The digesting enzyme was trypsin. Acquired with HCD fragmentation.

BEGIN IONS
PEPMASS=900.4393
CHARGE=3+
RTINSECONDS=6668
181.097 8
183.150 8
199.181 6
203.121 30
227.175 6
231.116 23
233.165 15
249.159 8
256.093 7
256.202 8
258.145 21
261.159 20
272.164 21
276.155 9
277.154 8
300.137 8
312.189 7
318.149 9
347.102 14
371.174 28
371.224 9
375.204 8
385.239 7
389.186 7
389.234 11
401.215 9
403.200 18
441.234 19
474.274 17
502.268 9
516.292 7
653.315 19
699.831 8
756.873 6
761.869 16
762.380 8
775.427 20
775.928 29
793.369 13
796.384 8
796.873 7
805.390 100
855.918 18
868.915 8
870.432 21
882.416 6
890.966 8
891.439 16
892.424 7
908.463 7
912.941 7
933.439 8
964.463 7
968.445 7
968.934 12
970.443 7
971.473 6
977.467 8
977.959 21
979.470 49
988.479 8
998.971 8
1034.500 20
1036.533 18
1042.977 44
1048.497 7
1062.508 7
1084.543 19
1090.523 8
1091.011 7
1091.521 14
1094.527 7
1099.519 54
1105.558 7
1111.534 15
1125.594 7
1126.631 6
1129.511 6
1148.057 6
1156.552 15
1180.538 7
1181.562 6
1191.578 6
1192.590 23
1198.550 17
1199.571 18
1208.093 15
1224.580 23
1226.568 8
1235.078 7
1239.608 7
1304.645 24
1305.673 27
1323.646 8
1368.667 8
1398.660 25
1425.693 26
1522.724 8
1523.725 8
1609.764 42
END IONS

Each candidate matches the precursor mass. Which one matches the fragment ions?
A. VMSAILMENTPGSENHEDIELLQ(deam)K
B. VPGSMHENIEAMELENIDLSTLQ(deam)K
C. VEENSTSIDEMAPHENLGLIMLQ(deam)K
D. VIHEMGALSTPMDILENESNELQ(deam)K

Choice A, VMSAILMENTPGSENHEDIELLQ(deam)K.

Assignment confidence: 0.98
Peak assignments:
a2	203.12
b2	231.12
y2-H2O	258.15
y2	276.16
b3-H2O	300.14
b3	318.15
b4-H2O	371.17
b4	389.19
y3	389.23
int. MSAI	403.20
a5	474.27
b5	502.27
y13(2+)	756.87
y14-H2O(2+)	796.38
y14-NH3(2+)	796.87
y14(2+)	805.39
y15(2+)	855.92
y16(2+)	912.94
y17-H2O(2+)	968.45
y17-NH3(2+)	968.93
b9-H2O	971.47
y17(2+)	977.47
y18(2+)	1042.98
b10	1090.52
y19-NH3(2+)	1091.01
y19-NH3(2+) isotope	1091.52
y19(2+)	1099.52
y9	1125.59
y21(2+)	1191.58
b12-H2O	1226.57
y22(2+)	1235.08
y10	1239.61
y11	1368.67
y14	1609.76